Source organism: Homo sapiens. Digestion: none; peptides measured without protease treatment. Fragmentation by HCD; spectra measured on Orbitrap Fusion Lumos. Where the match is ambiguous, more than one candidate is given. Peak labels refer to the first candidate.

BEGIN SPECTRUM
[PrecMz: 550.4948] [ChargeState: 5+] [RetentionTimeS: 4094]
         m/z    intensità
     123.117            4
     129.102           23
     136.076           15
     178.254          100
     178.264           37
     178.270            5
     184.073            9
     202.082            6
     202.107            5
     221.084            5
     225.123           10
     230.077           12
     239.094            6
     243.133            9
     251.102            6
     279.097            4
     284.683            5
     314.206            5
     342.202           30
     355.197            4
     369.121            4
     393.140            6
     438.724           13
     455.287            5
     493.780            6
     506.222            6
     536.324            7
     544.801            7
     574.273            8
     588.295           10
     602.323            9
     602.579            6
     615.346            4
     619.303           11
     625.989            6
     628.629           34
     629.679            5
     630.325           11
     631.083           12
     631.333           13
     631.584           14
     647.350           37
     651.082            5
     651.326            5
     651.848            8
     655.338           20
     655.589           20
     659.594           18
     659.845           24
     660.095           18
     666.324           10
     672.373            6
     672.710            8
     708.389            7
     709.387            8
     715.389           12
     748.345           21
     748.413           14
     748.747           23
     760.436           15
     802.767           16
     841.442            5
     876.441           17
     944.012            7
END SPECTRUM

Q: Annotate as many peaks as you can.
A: 136.076 (imm Y) | 393.140 (internal NDY) | 438.724 (y7++) | 506.222 (b4) | 544.801 (y9++) | 619.303 (y5) | 629.679 (y17+++) | 651.848 (y11++) | 672.373 (y18+++) | 672.710 (y18+++ 13C) | 708.389 (y12++) | 715.389 (y19+++) | 748.345 (y6) | 748.413 (b20+++) | 748.747 (b20+++ 13C) | 802.767 (y21+++) | 876.441 (y7) | 944.012 (y17++)

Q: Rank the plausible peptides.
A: INDYVEKGTQGKIVDLVKELDRDT
Estimated probability: 0.99
Could also be: none

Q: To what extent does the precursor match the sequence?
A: The calculated m/z equals 550.4941; accordingly, the error equals +1.3 ppm.

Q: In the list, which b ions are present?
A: b4 and b20.